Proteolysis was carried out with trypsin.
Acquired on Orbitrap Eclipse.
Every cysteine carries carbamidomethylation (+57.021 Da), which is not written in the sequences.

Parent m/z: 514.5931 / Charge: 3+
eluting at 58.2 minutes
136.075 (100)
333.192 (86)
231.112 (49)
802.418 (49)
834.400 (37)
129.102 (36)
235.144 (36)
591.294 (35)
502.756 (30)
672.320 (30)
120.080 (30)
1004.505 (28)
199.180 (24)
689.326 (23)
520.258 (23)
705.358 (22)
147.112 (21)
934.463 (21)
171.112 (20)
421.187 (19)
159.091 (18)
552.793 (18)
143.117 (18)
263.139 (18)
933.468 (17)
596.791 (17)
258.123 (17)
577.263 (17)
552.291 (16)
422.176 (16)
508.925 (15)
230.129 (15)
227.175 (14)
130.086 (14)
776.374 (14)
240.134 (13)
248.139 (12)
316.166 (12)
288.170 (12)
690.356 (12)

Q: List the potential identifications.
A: QFYVAVEKEDWK
Probability: 99%
Alternative assignments: nothing close

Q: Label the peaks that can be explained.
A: 147.112 [y1]; 333.192 [y2]; 577.263 [y4]; 705.358 [y5]; 834.400 [y6]; 933.468 [y7]; 1004.505 [y8]; 502.756 [y8^2]; 552.291 [y9^2]; 129.102 [y1-H2O]; 130.086 [y1-NH3]; 316.166 [y2-NH3]; 258.123 [b2-H2O]; 421.187 [b3-H2O]; 520.258 [b4-H2O]; 591.294 [b5-H2O]; 690.356 [b6-H2O]; 689.326 [b11-H2O^2]; 248.139 [a2]; 143.117 [internal VA-CO]; 171.112 [internal VA]; 235.144 [internal YV-CO]; 263.139 [internal YV]; 120.080 [immonium F]; 136.075 [immonium Y]; 159.091 [immonium W]; 552.793 [y9^2 M+1]

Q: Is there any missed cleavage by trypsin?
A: The missed-cleavage count is 1, with no cut after K8.

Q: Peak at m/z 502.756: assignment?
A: m/z 502.756 corresponds to y8^2, i.e. the last 8 residues (AVEKEDWK), charge 2+.

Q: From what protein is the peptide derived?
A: RNA helicase (TGME49_250770, A0A125YLG2), residues 254 to 265.

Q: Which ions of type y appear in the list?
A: y1, y2, y4, y5, y6, y7, y8 and y9.